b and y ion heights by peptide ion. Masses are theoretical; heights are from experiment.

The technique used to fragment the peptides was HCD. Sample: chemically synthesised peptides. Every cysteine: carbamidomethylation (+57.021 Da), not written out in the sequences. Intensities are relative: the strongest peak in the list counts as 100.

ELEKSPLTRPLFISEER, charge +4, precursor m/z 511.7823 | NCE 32
[175.119,12] y1
[243.134,4] b2
[260.622,6] y4++
[304.162,30] y2
[317.164,2] y5++
[372.177,1] b3
[433.204,17] y3
[486.609,2] y12+++
[520.236,100] y4
[558.318,2] y14+++
[573.817,2] y9++
[576.325,2] b10++
[587.304,2] b5
[624.341,43] y10++
[632.867,13] b11++
[633.320,15] y5
[680.883,8] y11++
[706.401,12] b12++
[729.409,9] y12++
[772.925,6] y13++
[780.389,1] y6
[990.525,2] y8

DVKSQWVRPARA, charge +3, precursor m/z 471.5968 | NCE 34
[215.103,3] b2
[335.211,1] y6++
[414.246,6] y4
[428.251,3] y7++
[492.280,9] y8++
[500.272,16] b8++
[535.796,100] y9++
[599.844,87] y10++
[649.378,1] y11++

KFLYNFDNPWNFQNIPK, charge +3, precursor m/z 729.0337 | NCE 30
[147.113,14] y1
[244.166,100] y2
[276.171,6] b2
[357.250,9] y3
[389.255,16] b3
[471.293,12] y4
[521.753,4] b8++
[552.318,13] b4
[570.280,4] b9++
[572.301,30] y9++
[599.351,15] y5
[629.322,1] y10++
[666.361,12] b5
[720.341,3] b11++
[746.420,34] y6
[793.875,3] b12++
[813.429,10] b6
[860.462,82] y7
[928.456,25] b7
[1042.499,73] b8
[1046.542,19] y8
[1139.552,3] b9
[1143.595,12] y9
[1325.631,3] b10
[1439.674,1] b11

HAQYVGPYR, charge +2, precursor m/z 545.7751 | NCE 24
[175.119,4] y1
[209.103,86] b2
[337.162,13] b3
[435.235,2] y3
[492.257,25] y4
[500.225,13] b4
[591.325,17] y5
[599.294,15] b5
[656.315,2] b6
[754.388,34] y6
[882.447,100] y7
[916.431,2] b8
[953.484,55] y8

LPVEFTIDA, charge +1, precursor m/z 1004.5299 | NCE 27
[205.082,1] y2
[211.144,15] b2
[310.213,19] b3
[318.166,6] y3
[419.214,4] y4
[439.255,70] b4
[566.282,10] y5
[586.324,76] b5
[687.371,100] b6
[695.325,11] y6
[800.455,44] b7
[891.446,15] y8
[915.482,74] b8

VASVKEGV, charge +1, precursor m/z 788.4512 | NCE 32
[171.113,21] b2
[258.145,62] b3
[304.150,5] y3
[357.213,30] b4
[432.245,100] y4
[485.308,14] b5
[531.314,16] y5
[614.351,92] b6
[618.346,20] y6
[671.372,24] b7
[689.383,7] y7

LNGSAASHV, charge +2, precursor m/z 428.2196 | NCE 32
[118.086,3] y1
[228.134,31] b2
[242.629,2] y5++
[255.145,100] y2
[285.156,7] b3
[342.177,61] y3
[413.214,40] y4
[484.251,51] y5
[571.283,17] y6
[628.305,72] y7
[742.348,48] y8

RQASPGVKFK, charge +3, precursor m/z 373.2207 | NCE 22
[147.113,7] y1
[178.606,4] b3++
[211.642,2] y3++
[222.122,25] b4++
[261.176,3] y4++
[270.648,1] b5++
[285.167,18] b2
[294.181,10] y2
[299.159,3] b6++
[338.213,100] y6++
[356.204,65] b3
[381.729,7] y7++
[422.276,15] y3
[443.236,84] b4
[486.275,6] b9++
[521.345,9] y4
[578.366,32] y5
[597.310,12] b6
[675.419,46] y6
[696.379,5] b7
[762.451,1] y7

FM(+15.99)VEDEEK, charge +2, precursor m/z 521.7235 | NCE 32
[147.113,25] y1
[276.155,19] y2
[295.111,41] b2
[394.180,4] b3
[405.198,9] y3
[448.189,6] y7++
[520.225,18] y4
[523.222,1] b4
[638.249,1] b5
[649.268,31] y5
[748.336,100] y6
[895.371,19] y7

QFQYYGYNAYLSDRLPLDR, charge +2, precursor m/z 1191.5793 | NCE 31
[175.119,100] y1
[404.193,20] b3
[500.283,30] y4
[613.367,10] y5
[769.468,30] y6

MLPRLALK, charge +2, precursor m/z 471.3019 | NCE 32
[147.113,24] y1
[245.132,13] b2
[260.197,6] y2
[331.234,1] y3
[341.707,1] b6++
[349.240,38] y6++
[405.782,7] y7++
[498.286,2] b4
[600.419,2] y5
[611.370,2] b5
[682.407,15] b6
[697.472,100] y6
[795.491,20] b7
[810.556,7] y7

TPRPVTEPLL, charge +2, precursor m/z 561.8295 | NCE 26
[132.102,5] y1
[245.186,3] y2
[326.692,1] b6++
[342.239,35] y3
[355.209,3] b3
[391.214,13] b7++
[439.740,65] b8++
[471.281,1] y4
[496.282,13] b9++
[551.330,6] b5
[652.378,7] b6
[781.420,100] b7
[878.473,2] b8
[991.557,16] b9